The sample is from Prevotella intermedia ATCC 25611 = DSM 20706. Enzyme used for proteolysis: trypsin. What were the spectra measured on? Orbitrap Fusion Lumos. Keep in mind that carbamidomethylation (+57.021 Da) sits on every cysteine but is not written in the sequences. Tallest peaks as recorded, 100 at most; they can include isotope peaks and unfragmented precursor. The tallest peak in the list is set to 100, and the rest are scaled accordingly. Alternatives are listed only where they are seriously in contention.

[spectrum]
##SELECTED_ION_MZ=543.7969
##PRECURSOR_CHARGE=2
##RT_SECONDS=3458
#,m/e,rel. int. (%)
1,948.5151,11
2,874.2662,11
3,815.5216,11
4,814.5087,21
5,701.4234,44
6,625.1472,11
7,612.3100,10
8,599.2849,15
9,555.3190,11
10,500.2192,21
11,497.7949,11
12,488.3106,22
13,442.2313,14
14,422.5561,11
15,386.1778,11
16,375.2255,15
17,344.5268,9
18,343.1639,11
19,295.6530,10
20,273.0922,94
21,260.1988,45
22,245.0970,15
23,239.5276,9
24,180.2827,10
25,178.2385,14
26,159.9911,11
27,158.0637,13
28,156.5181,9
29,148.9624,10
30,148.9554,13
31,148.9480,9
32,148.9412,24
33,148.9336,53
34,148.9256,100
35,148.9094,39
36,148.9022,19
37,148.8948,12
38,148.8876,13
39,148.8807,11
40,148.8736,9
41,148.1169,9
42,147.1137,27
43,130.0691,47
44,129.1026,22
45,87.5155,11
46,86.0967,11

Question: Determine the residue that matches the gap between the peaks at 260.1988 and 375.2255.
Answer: Here the gap is 115.0267, a match for aspartate (D) with its residue mass of 115.0269.

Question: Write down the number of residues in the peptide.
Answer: Length: 9 residues.

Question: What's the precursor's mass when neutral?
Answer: The m/z less the proton mass (1.00728), all multiplied by 2, is 1085.579 Da.

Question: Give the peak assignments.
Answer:
mz,ion
147.1137,y1 +K
260.1988,y2 +I
375.2255,y3 +D
488.3106,y4 +L
701.4234,y6 +NV
814.5087,y7 +I
158.0637,b1 +(+26.02)-M
273.0922,b2 +D
386.1778,b3 +I
500.2192,b4 +N
599.2849,b5 +V
129.1026,y1-H2O
130.0691,a1
245.0970,a2
343.1639,internal DIN
442.2313,internal DINV
86.0967,immonium L/I

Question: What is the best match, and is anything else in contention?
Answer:
1) (+26.02)-MDINVLDIK (90%)